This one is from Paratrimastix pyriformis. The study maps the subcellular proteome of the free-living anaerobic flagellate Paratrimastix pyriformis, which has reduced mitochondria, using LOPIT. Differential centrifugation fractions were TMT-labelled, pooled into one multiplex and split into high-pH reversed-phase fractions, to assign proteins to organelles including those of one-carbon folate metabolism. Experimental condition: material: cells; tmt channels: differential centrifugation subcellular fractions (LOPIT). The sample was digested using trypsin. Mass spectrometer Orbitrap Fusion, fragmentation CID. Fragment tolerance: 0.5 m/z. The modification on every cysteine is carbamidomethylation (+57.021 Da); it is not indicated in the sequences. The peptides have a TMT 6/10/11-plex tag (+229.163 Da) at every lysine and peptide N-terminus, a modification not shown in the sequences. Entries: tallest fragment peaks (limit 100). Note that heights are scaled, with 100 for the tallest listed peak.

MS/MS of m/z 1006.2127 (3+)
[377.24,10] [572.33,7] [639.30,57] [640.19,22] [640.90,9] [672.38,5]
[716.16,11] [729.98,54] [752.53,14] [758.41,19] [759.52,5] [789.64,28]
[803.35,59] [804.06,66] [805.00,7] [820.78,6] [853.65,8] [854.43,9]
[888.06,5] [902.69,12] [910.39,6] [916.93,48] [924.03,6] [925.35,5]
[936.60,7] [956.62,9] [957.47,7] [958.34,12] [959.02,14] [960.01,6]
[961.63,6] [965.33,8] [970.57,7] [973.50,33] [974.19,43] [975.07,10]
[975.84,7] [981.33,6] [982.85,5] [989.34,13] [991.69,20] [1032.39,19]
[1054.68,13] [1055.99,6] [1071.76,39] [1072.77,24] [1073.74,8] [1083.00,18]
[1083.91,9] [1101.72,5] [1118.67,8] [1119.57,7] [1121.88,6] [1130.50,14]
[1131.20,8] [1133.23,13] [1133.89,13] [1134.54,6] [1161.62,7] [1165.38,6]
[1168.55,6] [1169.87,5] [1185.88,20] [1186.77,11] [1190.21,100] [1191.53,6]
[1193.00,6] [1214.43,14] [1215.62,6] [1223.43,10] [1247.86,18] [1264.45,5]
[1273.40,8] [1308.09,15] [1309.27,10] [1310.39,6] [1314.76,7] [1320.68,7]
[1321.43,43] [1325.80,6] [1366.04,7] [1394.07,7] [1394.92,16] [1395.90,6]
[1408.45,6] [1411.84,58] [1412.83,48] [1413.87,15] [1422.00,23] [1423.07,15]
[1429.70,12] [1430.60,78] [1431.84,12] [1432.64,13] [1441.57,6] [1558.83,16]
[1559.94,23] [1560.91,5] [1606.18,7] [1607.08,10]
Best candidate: FFDITTFKFPENPSESVVANLR, near certain
Mods: only the fixed ones
Molecular formula: C135[13C]8H216N30[15N]2O39
Precursor error: +1.7 ppm
Bonds covered: 15 of 21
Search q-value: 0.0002
Observed mass: 3015.616 Da
Fragment ions: 377.24 [b1] | 572.33 [y5] | 639.30 [b3] | 640.19 [b3 13C] | 729.98 [b8++] | 752.53 [b4] | 758.41 [y7] | 759.52 [y7 13C] | 803.35 [b9++] | 853.65 [b5] | 916.93 [b11++] | 936.60 [b6-H2O] | 956.62 [y9-H2O] | 959.02 [y15++] | 973.50 [b12++] | 1032.39 [y16++] | 1054.68 [y10-NH3] | 1071.76 [y10] | 1072.77 [y10 13C] | 1083.00 [y17++] | 1101.72 [b7] | 1130.50 [b15++] | 1133.23 [y18++] | 1214.43 [b17-H2O++] | 1223.43 [b17++] | 1308.09 [b19++] | 1314.76 [y12] | 1320.68 [y21++] | 1411.84 [y13] | 1412.83 [y13 13C] | 1422.00 [b21++] | 1558.83 [y14]